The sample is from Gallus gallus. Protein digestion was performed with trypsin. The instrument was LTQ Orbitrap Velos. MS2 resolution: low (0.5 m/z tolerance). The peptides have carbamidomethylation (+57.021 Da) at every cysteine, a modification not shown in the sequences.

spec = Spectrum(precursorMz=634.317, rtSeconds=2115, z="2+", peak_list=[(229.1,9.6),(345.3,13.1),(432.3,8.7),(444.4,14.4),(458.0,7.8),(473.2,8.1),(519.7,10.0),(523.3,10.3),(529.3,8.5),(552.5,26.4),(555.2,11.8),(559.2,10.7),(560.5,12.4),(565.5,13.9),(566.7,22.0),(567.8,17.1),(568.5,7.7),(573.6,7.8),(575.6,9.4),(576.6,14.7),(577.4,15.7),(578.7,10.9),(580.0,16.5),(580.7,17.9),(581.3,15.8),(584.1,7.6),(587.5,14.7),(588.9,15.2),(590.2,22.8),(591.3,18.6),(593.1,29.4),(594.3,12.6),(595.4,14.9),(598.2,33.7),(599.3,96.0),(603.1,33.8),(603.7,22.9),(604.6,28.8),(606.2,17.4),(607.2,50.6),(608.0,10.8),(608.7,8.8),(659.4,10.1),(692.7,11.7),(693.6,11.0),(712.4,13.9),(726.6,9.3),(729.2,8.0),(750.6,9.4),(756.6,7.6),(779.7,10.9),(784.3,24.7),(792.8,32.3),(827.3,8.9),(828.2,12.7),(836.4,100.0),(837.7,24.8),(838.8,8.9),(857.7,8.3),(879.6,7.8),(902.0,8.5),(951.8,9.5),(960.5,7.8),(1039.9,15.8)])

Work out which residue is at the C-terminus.
Arginine, symbol R.

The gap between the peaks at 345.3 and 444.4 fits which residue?
Peak-to-peak difference 99.1; matches valine (V), residue mass 99.1.

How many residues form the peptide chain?
It has 13 residues.

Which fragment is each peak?
345.3 [y3 +VAR]; 444.4 [y4 +V]; 836.4 [y8]; 519.7 [y10^2+ +SD]; 432.3 [b5]; 229.1 [y2-17]

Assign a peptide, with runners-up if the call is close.
#1 ASASDGSTFVVAR (0.99)

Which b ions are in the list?
b5.

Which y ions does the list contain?
y3, y4, y8 and y10.

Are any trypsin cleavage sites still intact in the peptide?
Zero.